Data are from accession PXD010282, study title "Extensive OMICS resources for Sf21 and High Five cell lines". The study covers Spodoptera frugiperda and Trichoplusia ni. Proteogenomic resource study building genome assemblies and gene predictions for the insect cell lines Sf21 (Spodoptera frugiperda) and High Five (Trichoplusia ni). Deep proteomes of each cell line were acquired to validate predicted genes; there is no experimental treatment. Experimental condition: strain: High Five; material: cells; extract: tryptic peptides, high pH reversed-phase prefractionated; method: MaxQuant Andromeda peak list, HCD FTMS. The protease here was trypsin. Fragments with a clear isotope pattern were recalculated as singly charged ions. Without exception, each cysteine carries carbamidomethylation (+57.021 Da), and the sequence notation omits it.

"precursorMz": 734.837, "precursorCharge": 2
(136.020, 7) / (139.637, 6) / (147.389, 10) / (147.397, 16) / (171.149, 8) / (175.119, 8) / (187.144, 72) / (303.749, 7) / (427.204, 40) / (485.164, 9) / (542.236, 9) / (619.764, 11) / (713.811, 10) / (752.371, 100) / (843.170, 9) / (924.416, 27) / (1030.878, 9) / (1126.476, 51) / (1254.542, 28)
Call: TIQSDGDPIDHDR (0.99)
Elemental formula: C59H93N19O25; Theoretical neutral mass: 1467.6590 Da; Matched intensity: 77%; Bond coverage: 7 of 12; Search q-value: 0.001; Neutral mass: 1467.659 Da; Termini: one end was not made by the enzyme
Ion assignments: 175.119 [y1]; 187.144 [a2]; 427.204 [y3]; 542.236 [y4]; 752.371 [y6]; 924.416 [y8]; 1126.476 [y10]; 1254.542 [y11]